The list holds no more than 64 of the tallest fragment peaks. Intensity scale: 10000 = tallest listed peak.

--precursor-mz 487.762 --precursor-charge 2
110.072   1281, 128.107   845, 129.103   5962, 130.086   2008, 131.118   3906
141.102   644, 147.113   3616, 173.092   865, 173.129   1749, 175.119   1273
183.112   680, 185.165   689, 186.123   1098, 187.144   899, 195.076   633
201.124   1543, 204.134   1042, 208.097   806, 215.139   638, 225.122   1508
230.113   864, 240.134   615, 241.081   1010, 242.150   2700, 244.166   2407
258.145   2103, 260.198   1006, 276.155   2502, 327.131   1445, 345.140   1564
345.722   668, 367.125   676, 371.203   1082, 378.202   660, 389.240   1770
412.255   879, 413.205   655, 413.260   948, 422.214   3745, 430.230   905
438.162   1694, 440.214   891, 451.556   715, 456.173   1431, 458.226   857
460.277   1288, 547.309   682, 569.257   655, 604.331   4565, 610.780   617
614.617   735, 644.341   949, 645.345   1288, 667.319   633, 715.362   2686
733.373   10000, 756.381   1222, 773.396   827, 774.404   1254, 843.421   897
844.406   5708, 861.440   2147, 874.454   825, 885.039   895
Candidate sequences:
* IQEGSAIEK | near certain
PTMs: none | Molecular formula: C41H71N11O16 | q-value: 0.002 | Source protein: Valine--tRNA ligase, mitochondrial (VAS1, P07806) | Protein positions: 874-882 | Protein's organism: Saccharomyces cerevisiae | Order taken from the database: none
Fragment matches: 147.113 y1 | 276.155 y2 | 389.240 y3 | 460.277 y4 | 547.309 y5 | 604.331 y6 | 733.373 y7 | 861.440 y8 | 242.150 b2 | 129.103 y1-H2O | 130.086 y1-NH3 | 258.145 y2-H2O | 715.362 y7-H2O | 843.421 y8-H2O | 844.406 y8-NH3 | 422.214 y8-H2O²⁺ | 225.122 b2-NH3 | 569.257 b6-NH3 | 345.140 internal-EGSA

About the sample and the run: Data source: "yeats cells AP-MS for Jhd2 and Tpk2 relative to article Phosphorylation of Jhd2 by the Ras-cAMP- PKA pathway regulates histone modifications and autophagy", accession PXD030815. Sample species: Saccharomyces cerevisiae. Recorded for this sample: material: affinity-purified protein complexes from cell lysate; medium: YPD rich medium; time: grown to OD600 1.0; extract: anti-FLAG or IgG bead affinity purification, on-bead trypsin digest. The peptides come from proteins digested with trypsin. The measurements used Q Exactive HF as the mass spectrometer and HCD for fragmentation.